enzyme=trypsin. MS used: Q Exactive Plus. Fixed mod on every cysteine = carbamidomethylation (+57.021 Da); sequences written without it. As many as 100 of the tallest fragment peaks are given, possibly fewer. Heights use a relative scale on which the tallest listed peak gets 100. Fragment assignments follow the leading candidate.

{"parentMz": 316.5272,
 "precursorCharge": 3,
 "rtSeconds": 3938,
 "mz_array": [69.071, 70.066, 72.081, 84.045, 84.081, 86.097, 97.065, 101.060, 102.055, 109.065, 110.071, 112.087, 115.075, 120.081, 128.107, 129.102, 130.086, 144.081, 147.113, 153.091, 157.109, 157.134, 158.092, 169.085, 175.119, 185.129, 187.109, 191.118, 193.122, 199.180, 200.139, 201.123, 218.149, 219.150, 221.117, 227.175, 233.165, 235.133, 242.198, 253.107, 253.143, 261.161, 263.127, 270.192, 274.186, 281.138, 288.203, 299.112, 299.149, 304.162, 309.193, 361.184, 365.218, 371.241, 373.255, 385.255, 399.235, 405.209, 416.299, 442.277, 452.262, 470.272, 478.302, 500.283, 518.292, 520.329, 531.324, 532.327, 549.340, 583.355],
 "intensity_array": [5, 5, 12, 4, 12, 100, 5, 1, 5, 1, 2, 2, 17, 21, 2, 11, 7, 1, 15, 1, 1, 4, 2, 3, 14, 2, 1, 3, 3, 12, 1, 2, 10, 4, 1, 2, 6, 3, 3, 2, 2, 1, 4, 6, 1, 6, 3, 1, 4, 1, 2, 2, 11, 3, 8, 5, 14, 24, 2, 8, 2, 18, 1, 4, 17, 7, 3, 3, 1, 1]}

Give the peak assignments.
147.113: y1+, 218.149: y2+, 365.218: y3+, 478.302: y4+, 549.340: y5+, 270.192: b2+, 399.235: b3+, 470.272: b4+, 583.355: b5+, 129.102: y1-H2O+, 130.086: y1-NH3+, 200.139: y2-H2O+, 201.123: y2-NH3+, 191.118: b3-H2O++, 452.262: b4-H2O+, 242.198: a2+, 371.241: a3+, 442.277: a4+, 157.134: int(AI-CO), 185.129: int(AI), 233.165: int(IF-CO), 261.161: int(IF), 84.045: imm E-H2O, 84.081: imm K-NH3, 86.097: imm L/I, 102.055: imm E, 112.087: imm R-NH3, 120.081: imm F

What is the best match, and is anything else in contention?
RIEAIFAK
ID confidence: 0.99
Not ruled out: none in contention